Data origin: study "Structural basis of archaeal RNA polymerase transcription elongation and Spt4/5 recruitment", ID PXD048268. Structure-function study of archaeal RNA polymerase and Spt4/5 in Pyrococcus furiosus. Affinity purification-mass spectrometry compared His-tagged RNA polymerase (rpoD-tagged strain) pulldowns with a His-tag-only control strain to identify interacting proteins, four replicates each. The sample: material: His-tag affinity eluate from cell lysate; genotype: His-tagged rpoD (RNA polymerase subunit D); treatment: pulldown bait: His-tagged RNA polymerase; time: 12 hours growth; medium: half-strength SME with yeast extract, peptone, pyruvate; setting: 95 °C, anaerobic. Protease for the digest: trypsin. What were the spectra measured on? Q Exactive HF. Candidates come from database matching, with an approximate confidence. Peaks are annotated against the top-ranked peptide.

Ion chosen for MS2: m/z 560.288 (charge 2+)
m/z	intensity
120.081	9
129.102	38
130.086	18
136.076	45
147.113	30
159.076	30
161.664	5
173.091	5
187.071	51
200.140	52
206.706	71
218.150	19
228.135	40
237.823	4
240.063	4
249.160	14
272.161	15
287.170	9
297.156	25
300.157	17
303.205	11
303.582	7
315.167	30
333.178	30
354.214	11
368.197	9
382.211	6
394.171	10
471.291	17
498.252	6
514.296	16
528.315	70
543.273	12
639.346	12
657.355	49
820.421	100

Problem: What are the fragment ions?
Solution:
- y1, 147.11
- y3, 303.21
- y5, 471.29
- y6, 528.32
- y7, 657.36
- y8, 820.42
- b2, 187.07
- b3, 300.16
- y1-H2O, 129.10
- y1-NH3, 130.09
- y7-H2O, 639.35
- a2, 159.08
- a3, 272.16
- int AGV, 228.14
- imm Y, 136.08

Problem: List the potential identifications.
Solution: DAIYEGPAGVK, probability 0.99

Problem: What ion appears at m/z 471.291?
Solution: The peak at m/z 471.291 comes from y5, that is, the last 5 residues (PAGVK), charge 1+.

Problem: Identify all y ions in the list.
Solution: y1, y3, y5, y6, y7 and y8.

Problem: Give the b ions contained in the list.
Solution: b2 and b3.

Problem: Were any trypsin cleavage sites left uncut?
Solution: No site was missed.